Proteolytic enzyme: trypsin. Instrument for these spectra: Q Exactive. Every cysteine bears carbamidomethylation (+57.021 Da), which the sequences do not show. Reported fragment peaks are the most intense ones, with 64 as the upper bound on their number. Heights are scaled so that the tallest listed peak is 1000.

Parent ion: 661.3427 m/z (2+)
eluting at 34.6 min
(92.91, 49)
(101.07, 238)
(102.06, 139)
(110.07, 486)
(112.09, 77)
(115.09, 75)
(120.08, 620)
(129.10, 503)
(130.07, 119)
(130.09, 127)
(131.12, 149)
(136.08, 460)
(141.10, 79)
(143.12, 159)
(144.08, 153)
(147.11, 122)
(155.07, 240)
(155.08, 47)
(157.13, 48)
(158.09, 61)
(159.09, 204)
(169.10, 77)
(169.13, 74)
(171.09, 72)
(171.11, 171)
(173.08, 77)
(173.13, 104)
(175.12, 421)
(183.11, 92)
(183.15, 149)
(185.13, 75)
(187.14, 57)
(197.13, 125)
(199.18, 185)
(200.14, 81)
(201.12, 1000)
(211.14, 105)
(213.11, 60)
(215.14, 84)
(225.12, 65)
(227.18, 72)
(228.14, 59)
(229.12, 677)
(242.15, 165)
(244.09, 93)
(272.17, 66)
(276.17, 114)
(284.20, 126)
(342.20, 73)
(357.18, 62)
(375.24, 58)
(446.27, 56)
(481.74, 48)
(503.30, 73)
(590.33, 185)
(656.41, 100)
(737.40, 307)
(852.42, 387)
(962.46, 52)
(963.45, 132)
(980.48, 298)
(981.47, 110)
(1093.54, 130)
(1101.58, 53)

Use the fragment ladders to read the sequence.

Precursor neutral mass is 1320.671 Da (m/z 661.3427, charge state 2+).

The y ladder begins at 19.018 (water plus a proton) and is read from the C-terminus:
y1 175.12: +156.10 = R
y2 276.17: +101.05 = T
y3 375.24: +99.07 = V
y4 503.30: +128.06 = Q
y5 590.33: +87.03 = S
y6 737.40: +147.07 = F
y7 852.42: +115.02 = D
y8 980.48: +128.06 = Q
End of the y ladder to MH+: 341.20 = an unread stretch

b series (read from the N-terminus; start 1.007, a proton):
b2 229.12: +228.11 = a gap (could be D + L/I, or E + V, or M + P, in either order)
b3 342.20: +113.08 = L/I

These steps get as far as <228.11>LQDFSQVTR, leaving the gaps open. L is written for L/I.

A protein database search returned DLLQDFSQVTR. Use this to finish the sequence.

228.11 = DL (calculated 228.111)
Peptide mass: 1320.667 Da (calculated).

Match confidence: 0.99
Peak annotations: 101.07 Q immonium, 112.09 R-NH3 immonium, 120.08 F immonium, 158.09 y1-NH3, 175.12 y1, 199.18 int LL-CO, 200.14 int QV-CO, 201.12 a2, 227.18 int LL, 228.14 int QV, 229.12 b2, 242.15 int LQ, 244.09 int QD, 276.17 y2, 342.20 b3, 357.18 int LQD, 375.24 y3, 481.74 y8-H2O++, 503.30 y4, 590.33 y5, 737.40 y6, 852.42 y7, 963.45 y8-NH3, 980.48 y8